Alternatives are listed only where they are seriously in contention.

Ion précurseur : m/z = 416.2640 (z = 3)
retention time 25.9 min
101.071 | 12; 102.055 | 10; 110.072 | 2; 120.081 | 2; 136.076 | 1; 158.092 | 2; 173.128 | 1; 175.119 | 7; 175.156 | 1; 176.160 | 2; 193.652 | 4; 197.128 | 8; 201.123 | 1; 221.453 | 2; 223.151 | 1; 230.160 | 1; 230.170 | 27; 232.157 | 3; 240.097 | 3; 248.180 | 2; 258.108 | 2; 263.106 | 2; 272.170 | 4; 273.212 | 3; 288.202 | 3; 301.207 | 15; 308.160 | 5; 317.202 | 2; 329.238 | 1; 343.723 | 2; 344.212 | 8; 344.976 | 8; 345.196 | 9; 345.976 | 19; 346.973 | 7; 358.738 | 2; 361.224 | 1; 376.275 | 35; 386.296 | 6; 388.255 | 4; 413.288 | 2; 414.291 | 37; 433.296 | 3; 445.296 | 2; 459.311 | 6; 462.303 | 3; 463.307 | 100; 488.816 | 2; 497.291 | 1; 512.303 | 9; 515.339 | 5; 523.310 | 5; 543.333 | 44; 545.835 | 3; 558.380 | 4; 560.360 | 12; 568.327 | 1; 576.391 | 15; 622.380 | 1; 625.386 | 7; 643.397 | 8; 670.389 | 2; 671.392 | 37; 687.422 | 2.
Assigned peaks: 101.071 (immonium Q); 102.055 (immonium E); 173.128 (IS-CO internal); 201.123 (IS internal); 223.151 (y2-H2O 2+); 230.170 (intact tag); 232.157 (y2 2+); 240.097 (EQ-H2O internal); 258.108 (EQ internal); 273.212 (a1); 301.207 (b1); 343.723 (y4-H2O 2+); 344.212 (y4-NH3 2+); 376.275 (y1); 386.296 (a2); 414.291 (b2); 445.296 (y2-H2O); 463.307 (y2); 515.339 (a3); 543.333 (b3); 558.380 (y3-H2O); 576.391 (y3); 643.397 (a4); 671.392 (b4); 687.422 (y4-NH3)
Match: [TMT6plex]-AIEQISK[TMT6plex], confident, 99%
Modifications: a TMT 6/10/11-plex tag on the N-terminus and a TMT 6/10/11-plex tag on K7; Elemental formula: C50[13C]8H101N11[15N]2O16; Theoretical neutral mass: 1245.7698 Da; Precursor error: +0.3 ppm; Matched intensity: 71%; Bond coverage: 6 of 6; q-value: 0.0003; Protein's organism: Oceanidesulfovibrio marinus; Neutral mass: 1245.770 Da; Residues whose order the peaks leave open: none

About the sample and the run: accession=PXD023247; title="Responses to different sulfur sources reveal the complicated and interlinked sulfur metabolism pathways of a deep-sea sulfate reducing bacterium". In terms of species, the sample is from Oceanidesulfovibrio marinus. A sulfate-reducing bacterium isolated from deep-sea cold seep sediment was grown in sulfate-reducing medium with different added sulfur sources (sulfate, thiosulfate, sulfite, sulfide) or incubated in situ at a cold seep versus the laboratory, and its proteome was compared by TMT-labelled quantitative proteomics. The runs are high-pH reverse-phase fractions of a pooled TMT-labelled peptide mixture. Experimental condition: run type: fraction series; strain: CS1; material: cells. Protease used: trypsin. Instrument: Q Exactive Plus; fragmentation: HCD.